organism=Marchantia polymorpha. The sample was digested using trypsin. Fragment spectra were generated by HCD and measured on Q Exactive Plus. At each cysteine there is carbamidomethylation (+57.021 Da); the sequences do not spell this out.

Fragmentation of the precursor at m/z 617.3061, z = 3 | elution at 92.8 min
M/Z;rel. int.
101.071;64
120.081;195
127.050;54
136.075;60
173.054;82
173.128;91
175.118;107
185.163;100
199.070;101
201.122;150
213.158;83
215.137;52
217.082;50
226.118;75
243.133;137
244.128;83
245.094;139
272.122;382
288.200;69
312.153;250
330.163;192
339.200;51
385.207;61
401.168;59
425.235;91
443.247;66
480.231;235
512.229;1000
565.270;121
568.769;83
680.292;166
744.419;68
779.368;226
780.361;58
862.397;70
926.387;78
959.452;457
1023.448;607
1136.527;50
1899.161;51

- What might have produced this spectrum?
  GDVIESLLPM[Oxidation]VDNFER
ID confidence: almost certain, 99%

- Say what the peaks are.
  175.118 → y1
226.118 → y3^2+
565.270 → y4
680.292 → y5
779.368 → y6
926.387 → y7
1023.448 → y8
512.229 → y8^2+
1136.527 → y9
568.769 → y9^2+
173.054 → b2
272.122 → b3
385.207 → b4
862.397 → y7-CH4SO
959.452 → y8-CH4SO
480.231 → y8-CH4SO^2+
244.128 → a3
173.128 → internal SL-CO
185.163 → internal VI-CO
199.070 → internal ES-H2O
201.122 → internal SL
213.158 → internal VI
215.137 → internal IE-CO
217.082 → internal ES
243.133 → internal IE
245.094 → internal PM[Oxidation]
312.153 → internal IES-H2O
330.163 → internal IES
443.247 → internal IESL
120.081 → Imm-F

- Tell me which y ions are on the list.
  y1, y3, y4, y5, y6, y7, y8 and y9.

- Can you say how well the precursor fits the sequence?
  Calculation gives m/z 617.3049, hence an error of +2.0 ppm.

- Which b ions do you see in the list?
  b2, b3 and b4.